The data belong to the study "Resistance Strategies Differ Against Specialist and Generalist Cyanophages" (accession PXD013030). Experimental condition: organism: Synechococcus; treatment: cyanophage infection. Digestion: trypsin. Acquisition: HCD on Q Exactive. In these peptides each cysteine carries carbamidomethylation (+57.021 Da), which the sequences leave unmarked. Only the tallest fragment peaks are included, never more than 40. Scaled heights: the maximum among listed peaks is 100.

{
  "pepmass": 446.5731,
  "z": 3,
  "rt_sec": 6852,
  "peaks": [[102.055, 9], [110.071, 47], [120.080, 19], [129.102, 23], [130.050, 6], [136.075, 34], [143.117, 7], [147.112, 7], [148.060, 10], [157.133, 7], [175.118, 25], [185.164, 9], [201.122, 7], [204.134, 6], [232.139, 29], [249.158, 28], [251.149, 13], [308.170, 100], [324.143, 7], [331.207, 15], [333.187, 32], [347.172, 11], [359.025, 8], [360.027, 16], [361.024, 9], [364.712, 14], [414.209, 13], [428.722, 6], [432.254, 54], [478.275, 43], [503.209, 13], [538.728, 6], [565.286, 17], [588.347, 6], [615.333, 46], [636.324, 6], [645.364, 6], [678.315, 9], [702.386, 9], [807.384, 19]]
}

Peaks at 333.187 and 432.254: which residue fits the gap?
That is a gap of 99.067, so it matches valine (V) (residue mass 99.068).

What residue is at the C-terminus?
Residue: arginine (R).

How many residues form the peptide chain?
14 amino acid residues.

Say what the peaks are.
[(175.118, "y1 +R"), (333.187, "y3 +GT"), (432.254, "y4 +V"), (588.347, "y6 +GV"), (645.364, "y7 +G"), (702.386, "y8 +G"), (324.143, "b2 +HW"), (565.286, "b5 +LGA"), (636.324, "b6 +A"), (347.172, "b7^2 +G"), (807.384, "b9 +GG"), (110.071, "immonium H")]

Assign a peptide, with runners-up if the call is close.
HWLGAAGGGVVGTR
Confidence in the match: secure, 99%
Further peaks fit a co-eluting peptide: YLHFGVR/2 at m/z 446.25, with y3 331.207, b3 414.209, y4 478.275, y5 615.333